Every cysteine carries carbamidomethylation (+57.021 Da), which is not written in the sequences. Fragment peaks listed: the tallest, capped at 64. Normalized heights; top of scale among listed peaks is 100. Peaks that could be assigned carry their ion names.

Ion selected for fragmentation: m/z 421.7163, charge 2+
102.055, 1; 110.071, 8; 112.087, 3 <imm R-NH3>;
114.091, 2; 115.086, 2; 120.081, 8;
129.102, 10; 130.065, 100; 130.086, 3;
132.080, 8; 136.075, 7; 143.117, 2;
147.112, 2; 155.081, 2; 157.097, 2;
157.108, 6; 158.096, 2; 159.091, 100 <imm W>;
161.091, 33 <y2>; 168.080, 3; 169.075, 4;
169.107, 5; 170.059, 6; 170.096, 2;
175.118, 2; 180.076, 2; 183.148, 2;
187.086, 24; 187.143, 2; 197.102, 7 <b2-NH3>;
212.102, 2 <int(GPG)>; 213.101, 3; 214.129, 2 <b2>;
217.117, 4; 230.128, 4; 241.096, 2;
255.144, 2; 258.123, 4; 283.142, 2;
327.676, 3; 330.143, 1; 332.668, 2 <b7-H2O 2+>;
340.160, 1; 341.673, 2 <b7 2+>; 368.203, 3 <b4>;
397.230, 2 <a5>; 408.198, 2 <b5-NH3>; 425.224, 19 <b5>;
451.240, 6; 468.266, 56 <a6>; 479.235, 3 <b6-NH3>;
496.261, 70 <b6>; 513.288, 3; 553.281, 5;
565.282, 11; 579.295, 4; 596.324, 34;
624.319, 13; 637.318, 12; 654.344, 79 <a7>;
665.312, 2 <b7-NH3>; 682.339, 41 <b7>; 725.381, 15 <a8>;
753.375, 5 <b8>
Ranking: {"RGPGGAWAA": "99%"}
Mods: none
Elemental formula: C37H55N13O10
Calculated monoisotopic mass: 841.4195 Da
Explained intensity: 58%
Neutral mass: 841.418 Da
Specificity: one end was not made by the enzyme
Order taken from the database: R1-G2, P3-G4

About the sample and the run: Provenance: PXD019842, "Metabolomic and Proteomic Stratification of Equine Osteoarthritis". The sample material stems from Equus caballus. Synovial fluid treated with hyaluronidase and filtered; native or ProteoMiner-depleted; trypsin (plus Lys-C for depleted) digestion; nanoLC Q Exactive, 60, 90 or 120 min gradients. Sample conditions: material: synovial fluid; extract: ProteoMiner depleted. Digested with trypsin. Acquisition instrument: Q Exactive.